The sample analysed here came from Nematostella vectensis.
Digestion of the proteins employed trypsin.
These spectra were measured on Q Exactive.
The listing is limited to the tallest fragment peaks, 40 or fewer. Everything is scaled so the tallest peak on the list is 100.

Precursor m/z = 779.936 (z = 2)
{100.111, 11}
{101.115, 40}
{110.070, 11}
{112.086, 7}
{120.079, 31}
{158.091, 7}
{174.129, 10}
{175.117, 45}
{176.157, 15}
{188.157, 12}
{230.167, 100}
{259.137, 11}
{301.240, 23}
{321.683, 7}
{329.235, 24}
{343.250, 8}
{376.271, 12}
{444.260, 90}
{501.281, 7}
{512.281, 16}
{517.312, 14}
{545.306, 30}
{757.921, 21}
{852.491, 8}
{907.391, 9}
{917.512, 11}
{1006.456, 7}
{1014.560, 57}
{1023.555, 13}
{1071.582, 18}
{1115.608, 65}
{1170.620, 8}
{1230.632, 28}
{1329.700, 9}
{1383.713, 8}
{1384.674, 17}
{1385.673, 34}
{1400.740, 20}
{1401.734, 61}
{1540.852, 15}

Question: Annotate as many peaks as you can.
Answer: 175.117 (y1 +R), 917.512 (y8), 1014.560 (y9 +P), 1115.608 (y10 +T), 1230.632 (y11 +D), 329.235 (b1 +[+229.1629]-V), 444.260 (b2 +D), 545.306 (b3 +T), 852.491 (b6 +PPL), 1023.555 (b8 +NG), 1170.620 (b9 +F), 158.091 (y1-17), 259.137 (y2-17), 301.240 (a1), 517.312 (a3), 112.086 (imm(R-17)), 120.079 (imm(F)), 230.167 (cleaved tag)

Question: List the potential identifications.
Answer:
#1 [+229.1629]-VDTPPLNGFLTR	confident

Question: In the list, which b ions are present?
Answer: b1, b2, b3, b6, b8 and b9.

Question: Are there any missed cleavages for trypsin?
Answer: The peptide contains none.